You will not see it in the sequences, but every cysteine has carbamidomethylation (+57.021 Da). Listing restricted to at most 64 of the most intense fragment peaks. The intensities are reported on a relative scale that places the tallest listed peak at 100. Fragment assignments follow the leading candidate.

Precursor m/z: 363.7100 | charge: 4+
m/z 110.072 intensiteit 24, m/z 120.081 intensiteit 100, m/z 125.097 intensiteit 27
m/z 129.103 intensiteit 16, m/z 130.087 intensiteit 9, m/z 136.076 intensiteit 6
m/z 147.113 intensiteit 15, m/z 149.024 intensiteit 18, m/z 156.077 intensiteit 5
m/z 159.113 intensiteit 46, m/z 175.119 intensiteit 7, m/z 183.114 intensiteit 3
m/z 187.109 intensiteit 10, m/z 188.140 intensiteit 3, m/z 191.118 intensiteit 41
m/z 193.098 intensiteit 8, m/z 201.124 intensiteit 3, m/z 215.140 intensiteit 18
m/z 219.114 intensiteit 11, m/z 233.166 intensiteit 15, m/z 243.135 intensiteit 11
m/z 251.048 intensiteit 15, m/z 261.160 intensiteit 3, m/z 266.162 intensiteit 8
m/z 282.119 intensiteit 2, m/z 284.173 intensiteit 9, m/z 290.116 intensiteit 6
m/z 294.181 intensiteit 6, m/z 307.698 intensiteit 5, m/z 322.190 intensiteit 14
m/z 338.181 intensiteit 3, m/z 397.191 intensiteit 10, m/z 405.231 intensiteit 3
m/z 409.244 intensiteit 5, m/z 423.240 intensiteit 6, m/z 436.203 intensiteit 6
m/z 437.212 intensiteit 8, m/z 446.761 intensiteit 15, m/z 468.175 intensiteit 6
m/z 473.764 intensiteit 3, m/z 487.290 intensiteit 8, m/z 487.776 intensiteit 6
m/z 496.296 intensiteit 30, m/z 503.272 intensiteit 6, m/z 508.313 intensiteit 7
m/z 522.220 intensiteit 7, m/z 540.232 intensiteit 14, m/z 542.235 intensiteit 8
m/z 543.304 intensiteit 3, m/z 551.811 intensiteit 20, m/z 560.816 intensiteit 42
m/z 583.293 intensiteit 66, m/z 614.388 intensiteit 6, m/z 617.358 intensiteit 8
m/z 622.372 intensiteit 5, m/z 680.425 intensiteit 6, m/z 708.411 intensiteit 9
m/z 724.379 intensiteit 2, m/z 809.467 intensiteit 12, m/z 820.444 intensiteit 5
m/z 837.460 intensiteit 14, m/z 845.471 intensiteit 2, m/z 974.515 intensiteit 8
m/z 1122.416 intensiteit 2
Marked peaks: y1 +K 147.113 | y2 +H 284.173 | y5 +PQI 622.372 | y7 2+ +NR 446.761 | y8 2+ +V 496.296 | y9 2+ +E 560.816 | y10 2+ +L 617.358 | b2 +AF 219.114 | y1-H2O 129.103 | y1-NH3 130.087 | y2-H2O 266.162 | y9-H2O 2+ 551.811 | a2 191.118 | int LE-CO 215.140 | int FL-CO 233.166 | int LE 243.135 | int FL 261.160 | immonium H 110.072 | immonium F 120.081
Best candidate: AFLEVNRPQIHK (confidence 99%)
Mods: none
Calculated monoisotopic mass: 1450.8045 Da
Precursor error: +4.4 ppm
Share of listed intensity explained: 48%
Bond coverage: 7 of 11
Protein's organism: Homo sapiens
Neutral mass: 1450.811 Da
Order not fixed by the main ion series: A1-F2, N6-R7, P8-I10

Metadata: Species sampled: Homo sapiens. Proteolytic enzyme: trypsin. Ion dissociation was performed by HCD.